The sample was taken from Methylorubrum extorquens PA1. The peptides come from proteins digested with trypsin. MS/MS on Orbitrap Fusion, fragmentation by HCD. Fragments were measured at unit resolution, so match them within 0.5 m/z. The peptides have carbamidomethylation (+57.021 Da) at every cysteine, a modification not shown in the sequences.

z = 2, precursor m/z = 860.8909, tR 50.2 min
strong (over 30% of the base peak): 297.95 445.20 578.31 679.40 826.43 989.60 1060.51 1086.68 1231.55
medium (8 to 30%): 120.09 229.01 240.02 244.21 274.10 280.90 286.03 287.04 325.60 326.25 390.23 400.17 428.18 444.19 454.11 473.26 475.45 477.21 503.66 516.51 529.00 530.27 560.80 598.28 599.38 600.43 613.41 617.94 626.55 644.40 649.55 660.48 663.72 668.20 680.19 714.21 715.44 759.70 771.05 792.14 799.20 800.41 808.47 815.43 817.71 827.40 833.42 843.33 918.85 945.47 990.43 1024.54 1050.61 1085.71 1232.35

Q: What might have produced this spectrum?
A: GGNGGFGNAYFTTSTNR - 99%

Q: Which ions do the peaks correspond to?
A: 120.09 -> immonium F | 229.01 -> b3 | 286.03 -> b4 | 390.23 -> y3 | 473.26 -> b6-NH3 | 477.21 -> y4 | 530.27 -> b7-NH3 | 578.31 -> y5 | 679.40 -> y6 | 714.21 -> b9-H2O | 826.43 -> y7 | 827.40 -> y7 M+1 | 989.60 -> y8 | 990.43 -> y8 M+1 | 1024.54 -> b11-H2O | 1060.51 -> y9 | 1231.55 -> y11 | 1232.35 -> y11 M+1

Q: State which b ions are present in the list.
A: b3 and b4.

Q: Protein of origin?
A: GTPase Obg (obg, A9VYM4), residues 120 to 136.

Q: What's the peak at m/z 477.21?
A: The m/z 477.21 peak is y4, meaning the last 4 residues (STNR), charge 1+.

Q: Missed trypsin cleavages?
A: The peptide contains none.